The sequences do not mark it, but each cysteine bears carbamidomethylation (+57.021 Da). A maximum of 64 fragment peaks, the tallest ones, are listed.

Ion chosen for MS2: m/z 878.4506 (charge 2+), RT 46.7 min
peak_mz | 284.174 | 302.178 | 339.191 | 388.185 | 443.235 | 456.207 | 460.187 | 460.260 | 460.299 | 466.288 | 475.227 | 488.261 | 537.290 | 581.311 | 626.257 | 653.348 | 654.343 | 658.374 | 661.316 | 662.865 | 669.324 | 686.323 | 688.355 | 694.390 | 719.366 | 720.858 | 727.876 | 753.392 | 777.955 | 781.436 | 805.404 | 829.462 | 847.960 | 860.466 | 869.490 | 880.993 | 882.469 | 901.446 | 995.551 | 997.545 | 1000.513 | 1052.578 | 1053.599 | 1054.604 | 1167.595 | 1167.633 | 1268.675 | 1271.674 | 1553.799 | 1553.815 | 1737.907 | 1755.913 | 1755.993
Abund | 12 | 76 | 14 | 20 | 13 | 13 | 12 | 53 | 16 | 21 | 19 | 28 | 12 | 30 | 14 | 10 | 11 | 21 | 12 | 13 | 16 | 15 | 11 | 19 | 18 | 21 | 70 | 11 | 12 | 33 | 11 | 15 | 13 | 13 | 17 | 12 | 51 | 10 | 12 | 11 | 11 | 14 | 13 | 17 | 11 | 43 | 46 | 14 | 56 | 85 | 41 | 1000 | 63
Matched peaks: 581.311 is y4; 686.323 is b6-H2O; 694.390 is y5; 719.366 is y12-NH3++; 727.876 is y12++; 805.404 is b14++; 882.469 is y7; 995.551 is y8; 1052.578 is y9; 1167.595 is y10; 1553.799 is y13
Rank 1: TTVWTDGLTSLDRYK (high)
Mods: none
Elemental formula: C78H122N20O26
Mass error: +1.6 ppm
Share of listed intensity explained: 14%
Bond coverage: 9 of 14
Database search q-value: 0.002
Order not shown by the fragments: W4-T5, T9-S10, D12-Y14

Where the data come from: Source organism: Arabidopsis thaliana. Sample details: material: seedlings; time: 10 days; extract: anti-GFP immunoprecipitation. The sample was digested using trypsin. Setup: timsTOF Pro, CID.